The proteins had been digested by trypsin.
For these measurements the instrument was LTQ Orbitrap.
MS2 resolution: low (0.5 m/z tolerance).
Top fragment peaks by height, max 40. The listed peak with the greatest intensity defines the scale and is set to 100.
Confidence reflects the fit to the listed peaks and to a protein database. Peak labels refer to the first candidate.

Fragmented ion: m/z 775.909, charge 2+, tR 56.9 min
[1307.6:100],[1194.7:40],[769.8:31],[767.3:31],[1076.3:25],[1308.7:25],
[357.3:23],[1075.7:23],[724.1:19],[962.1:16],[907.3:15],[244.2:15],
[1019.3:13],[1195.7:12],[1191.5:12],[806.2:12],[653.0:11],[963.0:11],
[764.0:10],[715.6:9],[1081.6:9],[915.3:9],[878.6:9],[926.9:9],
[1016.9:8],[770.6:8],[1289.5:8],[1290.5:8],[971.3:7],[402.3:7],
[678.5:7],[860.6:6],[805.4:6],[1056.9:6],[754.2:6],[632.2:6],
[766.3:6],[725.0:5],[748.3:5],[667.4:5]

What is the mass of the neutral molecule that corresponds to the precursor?
Evaluating 2 × (m/z − 1.00728) gives 1549.803 Da.

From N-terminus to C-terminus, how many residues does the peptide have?
A total of 13 residues.

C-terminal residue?
It is lysine (K).

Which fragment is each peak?
y(2)+	244.2
y(3)+	357.3
y(7)+	860.6
y(10)+	1191.5
y(11)++	653.0
b(9)+	1081.6
b(10)+	1194.7
b(11)+	1307.6
b(11)-H2O+	1289.5
prec-H2O++	767.3
b(10)+ 13C	1195.7
b(11)-H2O+ 13C	1290.5
b(11)+ 13C	1308.7

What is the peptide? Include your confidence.
VFISDEFNELLPK
Posterior probability: 0.99
Other contenders: nothing close

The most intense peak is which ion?
For m/z 1307.6, the assignment is b(11)+: the first 11 residues (VFISDEFNELL), charge 1+.

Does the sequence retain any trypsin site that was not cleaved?
None present.

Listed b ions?
b9, b10 and b11.